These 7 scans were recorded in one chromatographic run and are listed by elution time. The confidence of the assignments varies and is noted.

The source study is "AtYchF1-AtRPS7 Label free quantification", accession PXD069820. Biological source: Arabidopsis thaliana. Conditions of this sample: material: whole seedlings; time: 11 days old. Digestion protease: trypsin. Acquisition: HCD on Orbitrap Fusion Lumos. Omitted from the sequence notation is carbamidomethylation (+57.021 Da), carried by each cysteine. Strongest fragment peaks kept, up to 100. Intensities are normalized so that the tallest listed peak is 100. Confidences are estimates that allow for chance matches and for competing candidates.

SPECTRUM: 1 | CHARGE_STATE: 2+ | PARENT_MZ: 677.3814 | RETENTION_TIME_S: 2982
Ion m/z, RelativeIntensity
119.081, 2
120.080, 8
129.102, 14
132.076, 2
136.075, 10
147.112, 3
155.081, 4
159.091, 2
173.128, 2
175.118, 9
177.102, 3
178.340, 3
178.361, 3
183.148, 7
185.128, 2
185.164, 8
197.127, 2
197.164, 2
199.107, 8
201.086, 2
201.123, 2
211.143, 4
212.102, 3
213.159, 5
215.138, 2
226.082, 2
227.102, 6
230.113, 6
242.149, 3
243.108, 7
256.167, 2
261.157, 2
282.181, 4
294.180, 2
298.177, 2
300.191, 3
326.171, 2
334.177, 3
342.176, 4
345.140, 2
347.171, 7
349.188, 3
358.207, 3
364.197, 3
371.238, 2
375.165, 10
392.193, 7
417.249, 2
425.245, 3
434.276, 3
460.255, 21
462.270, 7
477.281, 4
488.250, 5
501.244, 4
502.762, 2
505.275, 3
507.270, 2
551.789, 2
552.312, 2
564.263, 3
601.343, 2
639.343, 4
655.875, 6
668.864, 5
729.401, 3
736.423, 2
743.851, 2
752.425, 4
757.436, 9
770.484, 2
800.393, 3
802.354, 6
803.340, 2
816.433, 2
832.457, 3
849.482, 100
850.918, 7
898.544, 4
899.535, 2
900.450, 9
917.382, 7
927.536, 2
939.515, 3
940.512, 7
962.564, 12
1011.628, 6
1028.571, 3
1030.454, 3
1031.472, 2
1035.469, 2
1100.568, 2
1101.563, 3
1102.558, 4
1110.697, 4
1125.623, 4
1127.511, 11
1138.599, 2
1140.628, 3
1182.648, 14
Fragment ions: 175.118 (y1), 552.312 (y4), 639.343 (y5), 752.425 (y6), 849.482 (y7), 425.245 (y7^2+), 962.564 (y8), 1125.623 (y9), 1182.648 (y10), 392.193 (b3), 505.275 (b4), 358.207 (b6^2+), 832.457 (y7-NH3), 212.102 (b2-NH3), 375.165 (b3-NH3), 488.250 (b4-NH3), 364.197 (a3), 477.281 (a4), 668.864 (precursor-NH3^2+), 298.177 (int PLS), 334.177 (int GYI), 136.075 (imm Y)
Top candidate: [+43.0058]-KGYIPLSTYLR, 55%; else K[+43.0058]GYIPLSTYLR, 35%
Positional isomers that this scan does not fully resolve.

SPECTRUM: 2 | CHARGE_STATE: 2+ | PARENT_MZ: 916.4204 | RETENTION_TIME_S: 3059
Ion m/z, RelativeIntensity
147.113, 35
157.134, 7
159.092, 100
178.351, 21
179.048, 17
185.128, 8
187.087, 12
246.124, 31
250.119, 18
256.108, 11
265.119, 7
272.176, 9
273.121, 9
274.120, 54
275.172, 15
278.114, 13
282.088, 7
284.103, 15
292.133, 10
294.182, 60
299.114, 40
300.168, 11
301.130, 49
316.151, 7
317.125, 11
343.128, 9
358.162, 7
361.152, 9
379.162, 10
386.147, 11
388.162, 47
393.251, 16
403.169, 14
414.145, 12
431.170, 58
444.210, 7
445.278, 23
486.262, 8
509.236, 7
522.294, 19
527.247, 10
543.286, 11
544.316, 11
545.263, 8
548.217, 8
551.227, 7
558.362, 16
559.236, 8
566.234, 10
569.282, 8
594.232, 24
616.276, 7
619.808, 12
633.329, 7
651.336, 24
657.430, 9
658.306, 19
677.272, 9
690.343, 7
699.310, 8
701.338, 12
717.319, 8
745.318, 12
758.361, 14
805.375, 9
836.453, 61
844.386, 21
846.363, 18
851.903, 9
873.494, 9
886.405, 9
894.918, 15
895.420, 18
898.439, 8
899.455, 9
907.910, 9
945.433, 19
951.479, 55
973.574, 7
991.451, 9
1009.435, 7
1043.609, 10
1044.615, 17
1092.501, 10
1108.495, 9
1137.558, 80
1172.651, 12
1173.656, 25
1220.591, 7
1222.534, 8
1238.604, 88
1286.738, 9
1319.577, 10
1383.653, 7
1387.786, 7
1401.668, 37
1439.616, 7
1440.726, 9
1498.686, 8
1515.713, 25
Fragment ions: 147.113 (y1), 294.182 (y2), 393.251 (y3), 522.294 (y4), 651.336 (y5), 836.453 (y7), 951.479 (y8), 1137.558 (y9), 569.282 (y9^2+), 1238.604 (y10), 619.808 (y10^2+), 1401.668 (y11), 701.338 (y11^2+), 1515.713 (y12), 758.361 (y12^2+), 317.125 (b2), 431.170 (b3), 594.232 (b4), 633.329 (y5-H2O), 1220.591 (y10-H2O), 1383.653 (y11-H2O), 1498.686 (y12-NH3), 299.114 (b2-H2O), 414.145 (b3-NH3), 677.272 (b5-H2O), 403.169 (a3), 566.234 (a4), 907.910 (precursor-NH3^2+), 250.119 (int NY-CO), 265.119 (int YT), 278.114 (int NY), 301.130 (int WN), 358.162 (int EEV), 361.152 (int NYT-H2O), 379.162 (int NYT), 444.210 (int GKEE), 159.092 (imm W)
Top candidate: [+43.0058]-SWNYTWDGKEEVFK, 90%
Formula: C85H114N20O26
Precursor mass error: +2.7 ppm

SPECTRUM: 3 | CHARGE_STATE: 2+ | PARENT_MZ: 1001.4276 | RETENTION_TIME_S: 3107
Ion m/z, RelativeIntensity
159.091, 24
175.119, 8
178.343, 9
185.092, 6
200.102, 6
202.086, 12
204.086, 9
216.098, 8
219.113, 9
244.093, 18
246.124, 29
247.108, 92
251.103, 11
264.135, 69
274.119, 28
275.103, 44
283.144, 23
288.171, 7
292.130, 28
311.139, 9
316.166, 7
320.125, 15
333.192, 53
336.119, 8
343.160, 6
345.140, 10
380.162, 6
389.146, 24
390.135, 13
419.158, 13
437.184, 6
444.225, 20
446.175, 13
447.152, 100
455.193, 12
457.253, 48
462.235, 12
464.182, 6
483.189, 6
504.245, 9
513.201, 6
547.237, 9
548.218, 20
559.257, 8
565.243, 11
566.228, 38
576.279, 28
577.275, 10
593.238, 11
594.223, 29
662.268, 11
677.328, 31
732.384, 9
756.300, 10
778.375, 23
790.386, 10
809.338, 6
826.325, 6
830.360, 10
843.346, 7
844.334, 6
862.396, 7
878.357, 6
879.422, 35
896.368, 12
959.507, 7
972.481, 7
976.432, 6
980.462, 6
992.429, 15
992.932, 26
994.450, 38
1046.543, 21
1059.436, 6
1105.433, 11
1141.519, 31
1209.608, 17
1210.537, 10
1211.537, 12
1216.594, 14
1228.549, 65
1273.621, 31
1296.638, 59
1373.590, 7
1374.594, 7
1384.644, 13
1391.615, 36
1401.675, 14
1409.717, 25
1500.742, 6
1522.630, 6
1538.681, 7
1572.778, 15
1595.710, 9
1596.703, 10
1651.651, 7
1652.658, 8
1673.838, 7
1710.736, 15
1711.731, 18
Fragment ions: 333.192 (y2), 462.235 (y3), 576.279 (y4), 677.328 (y5), 778.375 (y6), 879.422 (y7), 994.450 (y8), 1141.519 (y9), 1228.549 (y10), 1391.615 (y11), 1538.681 (y12), 1595.710 (y13), 1710.736 (y14), 292.130 (b2), 464.182 (b4), 316.166 (y2-NH3), 444.225 (y3-H2O), 559.257 (y4-NH3), 862.396 (y7-NH3), 976.432 (y8-H2O), 1210.537 (y10-H2O), 1374.594 (y11-NH3), 274.119 (b2-H2O), 275.103 (b2-NH3), 389.146 (b3-H2O), 390.135 (b3-NH3), 447.152 (b4-NH3), 593.238 (b5-H2O), 594.223 (b5-NH3), 756.300 (b6-H2O), 1105.433 (b9-H2O), 1651.651 (b14-H2O), 264.135 (a2), 992.429 (precursor-H2O^2+), 216.098 (int TN), 244.093 (int NE), 251.103 (int YS), 283.144 (int FY-CO), 311.139 (int FY), 320.125 (int N[+0.9840]GF), 336.119 (int YN[+0.9840]G), 345.140 (int TNE), 455.193 (int GFYS), 483.189 (int YN[+0.9840]GF), 513.201 (int YSFD), 159.091 (imm W), 992.932 (precursor-H2O^2+ isotope), 1211.537 (y10-H2O isotope), 1596.703 (y13 isotope), 1652.658 (b14-H2O isotope), 1711.731 (y14 isotope)
Top candidate: QYN[+0.9840]GFYSFDTTTNEWK, 99%
Formula: C92H120N20O31
Precursor mass error: -1.1 ppm

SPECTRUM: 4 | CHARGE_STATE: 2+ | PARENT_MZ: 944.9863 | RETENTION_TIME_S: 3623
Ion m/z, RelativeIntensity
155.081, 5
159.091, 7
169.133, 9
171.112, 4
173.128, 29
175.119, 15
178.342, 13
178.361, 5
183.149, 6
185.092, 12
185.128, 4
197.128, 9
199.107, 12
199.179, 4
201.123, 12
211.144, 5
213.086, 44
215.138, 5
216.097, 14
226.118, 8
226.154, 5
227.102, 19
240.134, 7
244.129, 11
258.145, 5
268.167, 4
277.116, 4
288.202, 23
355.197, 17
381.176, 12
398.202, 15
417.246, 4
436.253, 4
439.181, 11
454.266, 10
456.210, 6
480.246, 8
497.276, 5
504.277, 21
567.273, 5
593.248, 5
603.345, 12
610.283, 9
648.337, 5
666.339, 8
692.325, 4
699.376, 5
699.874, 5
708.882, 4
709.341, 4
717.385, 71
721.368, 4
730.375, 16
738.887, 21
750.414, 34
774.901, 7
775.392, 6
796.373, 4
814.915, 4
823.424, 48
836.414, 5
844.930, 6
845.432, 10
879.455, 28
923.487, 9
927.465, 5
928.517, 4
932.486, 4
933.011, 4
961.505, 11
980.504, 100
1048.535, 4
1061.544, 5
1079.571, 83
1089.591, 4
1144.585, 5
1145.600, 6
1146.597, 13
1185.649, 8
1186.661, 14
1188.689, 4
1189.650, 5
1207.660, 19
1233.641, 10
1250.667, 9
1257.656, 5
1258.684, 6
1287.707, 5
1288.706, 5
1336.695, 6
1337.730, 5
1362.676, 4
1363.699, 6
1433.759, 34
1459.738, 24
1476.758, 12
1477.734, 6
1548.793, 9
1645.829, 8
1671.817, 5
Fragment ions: no assignments
Top candidate: not identified

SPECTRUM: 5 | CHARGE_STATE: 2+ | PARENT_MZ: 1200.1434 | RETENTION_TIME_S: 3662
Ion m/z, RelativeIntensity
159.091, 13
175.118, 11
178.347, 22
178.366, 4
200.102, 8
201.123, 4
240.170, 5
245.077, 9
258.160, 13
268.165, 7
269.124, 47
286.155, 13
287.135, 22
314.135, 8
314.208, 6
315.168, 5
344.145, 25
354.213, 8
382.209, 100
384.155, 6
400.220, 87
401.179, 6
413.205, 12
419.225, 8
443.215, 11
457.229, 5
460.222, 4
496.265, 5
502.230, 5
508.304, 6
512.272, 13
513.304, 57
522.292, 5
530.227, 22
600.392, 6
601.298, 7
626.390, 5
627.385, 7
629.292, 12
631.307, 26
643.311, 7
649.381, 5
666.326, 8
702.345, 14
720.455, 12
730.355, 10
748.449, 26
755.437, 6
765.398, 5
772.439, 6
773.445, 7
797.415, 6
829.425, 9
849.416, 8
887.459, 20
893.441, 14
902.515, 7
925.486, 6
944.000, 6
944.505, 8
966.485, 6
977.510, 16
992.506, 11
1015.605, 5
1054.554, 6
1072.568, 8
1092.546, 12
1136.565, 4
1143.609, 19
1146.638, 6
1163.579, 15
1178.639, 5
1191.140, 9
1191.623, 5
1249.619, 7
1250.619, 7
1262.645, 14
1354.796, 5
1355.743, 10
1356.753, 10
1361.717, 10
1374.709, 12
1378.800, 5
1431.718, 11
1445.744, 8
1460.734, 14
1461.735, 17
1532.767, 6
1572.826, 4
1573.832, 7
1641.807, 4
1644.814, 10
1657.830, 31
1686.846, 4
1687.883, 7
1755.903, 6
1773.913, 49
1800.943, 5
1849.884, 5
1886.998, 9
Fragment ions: 419.225 (y4), 631.307 (y6), 702.345 (y7), 849.416 (y8), 977.510 (y9), 1092.546 (y10), 1163.579 (y11), 1262.645 (y12), 1361.717 (y13), 1773.913 (y17), 887.459 (y17^2+), 1886.998 (y18), 944.000 (y18^2+), 200.102 (b2), 287.135 (b3), 400.220 (b4), 513.304 (b5), 626.390 (b6), 1755.903 (y17-H2O), 269.124 (b3-H2O), 382.209 (b4-H2O), 1191.140 (precursor-H2O^2+), 1191.623 (precursor-NH3^2+), 201.123 (int SL), 314.135 (int PTD), 314.208 (int SLL), 315.168 (int ADK), 413.205 (int PTDV), 512.272 (int PTDVV), 944.505 (y18^2+ isotope)
Top candidate: [+43.0058]-GVSLLLPTDVVVADKFAPDANSK, 90%
Formula: C107H175N27O35
Precursor mass error: -0.9 ppm

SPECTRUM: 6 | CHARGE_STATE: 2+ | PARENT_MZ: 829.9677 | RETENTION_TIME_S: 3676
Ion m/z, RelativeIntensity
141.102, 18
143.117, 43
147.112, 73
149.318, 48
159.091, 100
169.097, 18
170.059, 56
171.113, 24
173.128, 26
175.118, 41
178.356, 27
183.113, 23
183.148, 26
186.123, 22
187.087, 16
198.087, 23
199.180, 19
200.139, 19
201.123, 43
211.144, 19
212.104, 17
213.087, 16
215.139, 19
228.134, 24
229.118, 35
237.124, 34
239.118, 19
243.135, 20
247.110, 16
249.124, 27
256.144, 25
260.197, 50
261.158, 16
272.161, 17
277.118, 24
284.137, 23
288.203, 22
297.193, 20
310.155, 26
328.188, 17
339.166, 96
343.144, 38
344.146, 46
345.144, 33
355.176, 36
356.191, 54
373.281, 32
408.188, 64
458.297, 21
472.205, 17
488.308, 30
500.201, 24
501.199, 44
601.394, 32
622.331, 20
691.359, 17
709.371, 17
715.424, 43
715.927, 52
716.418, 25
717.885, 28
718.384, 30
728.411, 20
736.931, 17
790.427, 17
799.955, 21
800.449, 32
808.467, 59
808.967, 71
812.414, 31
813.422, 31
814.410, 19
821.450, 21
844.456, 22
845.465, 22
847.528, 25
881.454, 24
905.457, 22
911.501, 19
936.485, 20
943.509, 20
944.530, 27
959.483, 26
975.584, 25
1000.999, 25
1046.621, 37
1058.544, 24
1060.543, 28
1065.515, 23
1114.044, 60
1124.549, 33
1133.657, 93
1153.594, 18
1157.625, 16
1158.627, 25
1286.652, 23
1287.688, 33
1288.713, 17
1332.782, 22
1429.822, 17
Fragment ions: 147.112 (y1), 260.197 (y2), 373.281 (y3), 488.308 (y4), 601.394 (y5), 847.528 (y7), 975.584 (y8), 1046.621 (y9), 1133.657 (y10), 1332.782 (y12), 1429.822 (y13), 715.424 (y13^2+), 812.414 (b7), 959.483 (b8), 1058.544 (b9), 1286.652 (b11), 691.359 (b12-H2O^2+), 821.450 (precursor-NH3^2+), 297.193 (int PAK), 328.188 (int VLD), 159.091 (imm W), 715.927 (y13^2+ isotope), 813.422 (b7 isotope)
Top candidate: [+43.0058]-WPAKSAQFVLDLLK, 80%; else WPAK[+43.0058]SAQFVLDLLK, 5%
Positional isomers that this scan does not fully resolve.

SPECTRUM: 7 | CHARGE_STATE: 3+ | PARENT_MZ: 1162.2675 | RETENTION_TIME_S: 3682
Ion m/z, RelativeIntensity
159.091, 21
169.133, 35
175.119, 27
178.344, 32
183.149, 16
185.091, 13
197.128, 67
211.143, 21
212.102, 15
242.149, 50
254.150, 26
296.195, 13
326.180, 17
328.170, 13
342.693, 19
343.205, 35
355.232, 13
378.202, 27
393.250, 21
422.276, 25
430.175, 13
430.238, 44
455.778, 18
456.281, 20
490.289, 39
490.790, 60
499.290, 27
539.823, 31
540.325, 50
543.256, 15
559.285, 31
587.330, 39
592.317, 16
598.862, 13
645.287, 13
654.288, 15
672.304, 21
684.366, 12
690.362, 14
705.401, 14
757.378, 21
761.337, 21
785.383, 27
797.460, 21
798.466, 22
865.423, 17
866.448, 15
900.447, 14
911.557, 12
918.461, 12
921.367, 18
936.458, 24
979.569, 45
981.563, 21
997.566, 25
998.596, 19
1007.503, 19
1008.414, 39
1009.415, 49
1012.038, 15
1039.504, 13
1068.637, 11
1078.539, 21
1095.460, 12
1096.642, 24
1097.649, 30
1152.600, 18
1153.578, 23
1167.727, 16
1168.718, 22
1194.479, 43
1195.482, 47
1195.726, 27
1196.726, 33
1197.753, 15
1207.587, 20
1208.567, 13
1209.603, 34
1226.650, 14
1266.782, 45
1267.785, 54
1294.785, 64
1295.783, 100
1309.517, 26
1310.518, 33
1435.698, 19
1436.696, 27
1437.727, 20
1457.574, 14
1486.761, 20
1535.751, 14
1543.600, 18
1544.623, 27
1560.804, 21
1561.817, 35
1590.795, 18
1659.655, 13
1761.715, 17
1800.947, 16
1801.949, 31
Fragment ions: 592.317 (y5), 705.401 (y6), 865.423 (y7), 936.458 (y8), 1007.503 (y9), 1078.539 (y10), 1207.587 (y11), 1435.698 (y13), 1437.727 (y26^2+), 242.149 (b2), 355.232 (b3), 918.461 (y8-H2O), 587.330 (b11-H2O^2+), 1436.696 (y13 isotope)
Top candidate: IQLGTPPVKPCCSLLN[+0.9840]GLVDLEAAACLCTALK isolated at M+1, 85%
Formula: C150H255N39O47S4